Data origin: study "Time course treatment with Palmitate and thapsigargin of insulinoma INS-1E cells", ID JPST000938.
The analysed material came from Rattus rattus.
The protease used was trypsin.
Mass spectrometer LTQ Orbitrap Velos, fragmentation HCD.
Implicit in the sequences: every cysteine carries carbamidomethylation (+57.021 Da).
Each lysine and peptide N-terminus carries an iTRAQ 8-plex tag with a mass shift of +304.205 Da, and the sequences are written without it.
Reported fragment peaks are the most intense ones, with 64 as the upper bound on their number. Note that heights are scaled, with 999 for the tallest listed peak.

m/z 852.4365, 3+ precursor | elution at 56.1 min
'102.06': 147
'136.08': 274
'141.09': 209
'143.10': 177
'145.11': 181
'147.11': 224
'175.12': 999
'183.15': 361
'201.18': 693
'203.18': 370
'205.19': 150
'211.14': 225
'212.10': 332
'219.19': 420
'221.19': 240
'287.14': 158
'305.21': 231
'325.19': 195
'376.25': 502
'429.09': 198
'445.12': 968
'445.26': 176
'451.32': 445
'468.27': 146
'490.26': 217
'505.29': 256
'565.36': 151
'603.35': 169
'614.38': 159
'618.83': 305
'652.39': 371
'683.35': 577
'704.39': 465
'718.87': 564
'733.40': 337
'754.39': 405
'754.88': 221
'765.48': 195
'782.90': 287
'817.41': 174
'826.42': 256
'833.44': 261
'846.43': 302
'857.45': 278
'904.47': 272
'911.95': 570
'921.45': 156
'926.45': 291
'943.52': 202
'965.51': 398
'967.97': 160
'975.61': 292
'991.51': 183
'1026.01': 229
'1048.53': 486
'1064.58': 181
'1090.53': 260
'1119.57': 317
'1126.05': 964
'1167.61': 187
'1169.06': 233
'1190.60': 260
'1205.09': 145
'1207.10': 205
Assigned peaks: y1 175.12, b9(2+) 683.35, y17(2+) 911.95, b10(2+) 718.87, b1 376.25, y10 1048.53, y6 704.39, b11(2+) 754.39, b4 733.40, y11 1119.57, b8(2+) 618.83, parent-H2O(3+) 846.43, b15(2+) 926.45, b12(2+) 782.90, y8 904.47, y7 833.44, y20(2+) 1090.53, y12 1190.60, b2 505.29, b13(2+) 826.42, whole tag 305.21, y19(2+) 1026.01, b11(2+)+i 754.88, y4 490.26, b6-NH3 943.52, y9 991.51, b5(2+) 445.26, b13-H2O(2+) 817.41, y5 603.35, b16-H2O(2+) 967.97, y2-NH3 287.14, immonium E 102.06
Best hit: AEIDRAFEEAAGSAETLSVER
Posterior probability: 99%
Molecular formula: C101[13C]7H175N30[15N]O40
Theoretical neutral mass: 2554.2818 Da
Error: +2.3 ppm
Matched intensity: 51%
Cleavages seen: 15 of 20
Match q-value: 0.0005
Order not fixed by the main ion series: I3-D4, A6-E8, S18-E20